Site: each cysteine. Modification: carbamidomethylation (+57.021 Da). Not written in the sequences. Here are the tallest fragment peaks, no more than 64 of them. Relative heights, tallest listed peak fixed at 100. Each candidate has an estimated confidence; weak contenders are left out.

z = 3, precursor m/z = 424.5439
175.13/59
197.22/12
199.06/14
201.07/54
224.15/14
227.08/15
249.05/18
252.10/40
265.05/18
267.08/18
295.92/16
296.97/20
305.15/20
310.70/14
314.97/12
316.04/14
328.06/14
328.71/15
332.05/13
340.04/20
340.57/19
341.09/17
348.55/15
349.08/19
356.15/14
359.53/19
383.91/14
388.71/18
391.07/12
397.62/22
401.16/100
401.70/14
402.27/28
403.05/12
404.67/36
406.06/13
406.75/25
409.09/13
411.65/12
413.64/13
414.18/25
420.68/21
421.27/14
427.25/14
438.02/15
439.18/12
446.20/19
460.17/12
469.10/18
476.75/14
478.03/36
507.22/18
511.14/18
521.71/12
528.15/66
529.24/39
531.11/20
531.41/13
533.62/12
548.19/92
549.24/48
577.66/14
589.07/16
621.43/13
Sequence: FEHNPVFPER, probability 95%
Modifications: none
Chemical formula: C59H82N16O16
Calculated monoisotopic mass: 1270.6095 Da
Share of listed intensity explained: 30%
Bonds covered: 5 of 9
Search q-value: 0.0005
Organism: Trichodesmium erythraeum
Residues whose order the peaks leave open: F1-H3, P5-V6, P8-E9
Interpreted peaks: 175.13 -> y1, 401.16 -> y3, 201.07 -> y3 2+, 548.19 -> y4, 414.18 -> b3, 528.15 -> b4, 511.14 -> b4-NH3, 249.05 -> a2

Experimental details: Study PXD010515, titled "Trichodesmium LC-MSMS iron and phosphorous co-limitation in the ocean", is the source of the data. Sample origin: Trichodesmium erythraeum IMS101. The sample: strain: IMS101. Digestion enzyme: trypsin. MS/MS acquired on Orbitrap Fusion. The fragment scans are low resolution (about ±0.5 m/z).